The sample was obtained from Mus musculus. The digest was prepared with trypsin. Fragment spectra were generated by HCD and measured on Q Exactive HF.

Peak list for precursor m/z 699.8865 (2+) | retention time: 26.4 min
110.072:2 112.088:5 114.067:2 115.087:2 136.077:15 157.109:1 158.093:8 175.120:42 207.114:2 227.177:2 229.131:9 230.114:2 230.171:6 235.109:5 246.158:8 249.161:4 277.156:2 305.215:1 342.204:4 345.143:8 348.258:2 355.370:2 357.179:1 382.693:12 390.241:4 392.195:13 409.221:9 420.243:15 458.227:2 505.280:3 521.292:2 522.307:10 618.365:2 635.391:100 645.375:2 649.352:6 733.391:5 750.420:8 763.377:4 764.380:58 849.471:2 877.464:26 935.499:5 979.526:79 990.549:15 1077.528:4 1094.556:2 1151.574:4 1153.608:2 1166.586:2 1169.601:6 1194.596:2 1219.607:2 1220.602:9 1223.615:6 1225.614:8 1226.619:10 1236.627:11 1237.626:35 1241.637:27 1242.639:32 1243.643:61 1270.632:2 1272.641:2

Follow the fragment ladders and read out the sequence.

The precursor ion (m/z 699.8865, charge 2+) has a neutral mass of 1397.758 Da.

y series, C-terminal residue first, counted from water plus a proton (19.018):
y1 175.120: +156.102 = R
y2 246.158: +71.038 = A
y3 409.221: +163.063 = Y
y4 522.307: +113.086 = L/I
y5 635.391: +113.084 = L/I
y6 750.420: +115.029 = D
y8 979.526: +229.106 = a gap that may be Q + T (this step gives no order)
How far from the last y ion to MH+? 419.24 = D with the terminal +304.21

b ions, from the N-terminus, starting at a proton (1.007):
b1 420.243: +419.236 = D with the terminal +304.21
b2 521.292: +101.049 = T
b3 649.352: +128.060 = Q
b4 764.380: +115.028 = D
b5 877.464: +113.084 = L/I
b6 990.549: +113.085 = L/I
b7 1153.608: +163.059 = Y
Delta mass, final b ion to full peptide (MH+ minus water): 227.15 = a gap that may be A + R (this step gives no order)

Sequence matched: (tmtpro)-DTQDILYAR (theoretical mass 1397.748 Da). Caveat: nothing in these steps tells L from I.

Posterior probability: 99%
Peaks accounted for: 175.120 = y1, 246.158 = y2, 409.221 = y3, 522.307 = y4, 635.391 = y5, 750.420 = y6, 979.526 = y8, 420.243 = b1, 521.292 = b2, 649.352 = b3, 764.380 = b4, 877.464 = b5, 990.549 = b6, 1153.608 = b7, 157.109 = y1-18, 158.093 = y1-17, 229.131 = y2-17, 392.195 = y3-17, 505.280 = y4-17, 618.365 = y5-17, 733.391 = y6-17, 849.471 = a5, 207.114 = int YA-28, 227.177 = int IL, 230.114 = int TQ, 235.109 = int YA, 249.161 = int LY-28, 277.156 = int LY, 342.204 = int DIL, 345.143 = int TQD, 357.179 = int QDI, 390.241 = int ILY, 458.227 = int TQDI, 112.088 = Imm-R-17, 136.077 = Imm-Y, 305.215 = cleaved tag